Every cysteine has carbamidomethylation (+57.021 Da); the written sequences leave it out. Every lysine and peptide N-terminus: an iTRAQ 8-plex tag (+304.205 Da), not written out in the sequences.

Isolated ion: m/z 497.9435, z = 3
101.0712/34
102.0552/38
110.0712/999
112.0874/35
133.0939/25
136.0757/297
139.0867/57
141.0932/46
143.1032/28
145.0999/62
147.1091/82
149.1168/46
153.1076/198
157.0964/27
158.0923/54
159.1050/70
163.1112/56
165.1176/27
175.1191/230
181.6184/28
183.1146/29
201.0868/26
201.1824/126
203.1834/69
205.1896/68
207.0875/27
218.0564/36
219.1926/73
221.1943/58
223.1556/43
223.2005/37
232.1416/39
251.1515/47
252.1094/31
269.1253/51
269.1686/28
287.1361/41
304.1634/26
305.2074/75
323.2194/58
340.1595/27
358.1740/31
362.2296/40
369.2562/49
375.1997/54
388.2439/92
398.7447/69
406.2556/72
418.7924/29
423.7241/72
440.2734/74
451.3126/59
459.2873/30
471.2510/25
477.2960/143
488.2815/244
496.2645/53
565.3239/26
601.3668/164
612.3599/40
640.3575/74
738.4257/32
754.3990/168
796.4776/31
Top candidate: TAYNHLLAER
Estimated probability: 0.99
Precursor error: -4.1 ppm; Bonds covered: 9 of 9; Stretches of unproven order: none
Labelled peaks: 110.0712 immonium H, 136.0757 immonium Y, 488.2815 y4, 175.1191 y1, 754.3990 b4, 601.3668 y5, 477.2960 b2, 640.3575 b3, 406.2556 b1, 375.1997 y3, 158.0923 y1-NH3, 251.1515 internal HL, 223.1556 internal HL-CO, 287.1361 y2-NH3, 612.3599 a3, 102.0552 immonium E, 112.0874 immonium R-NH3, 738.4257 y6, 252.1094 internal NH, 358.1740 y3-NH3, 459.2873 b2-H2O, 304.1634 y2, 201.0868 internal AE, 471.2510 y4-NH3

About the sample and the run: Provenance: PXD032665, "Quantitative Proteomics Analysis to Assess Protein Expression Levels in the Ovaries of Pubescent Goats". The specimen is from Capra hircus. The sample: strain: Anhui white goat; material: ovary; itraq mix: prepubertal and pubertal ovaries. enzyme=trypsin. Run on Q Exactive HF.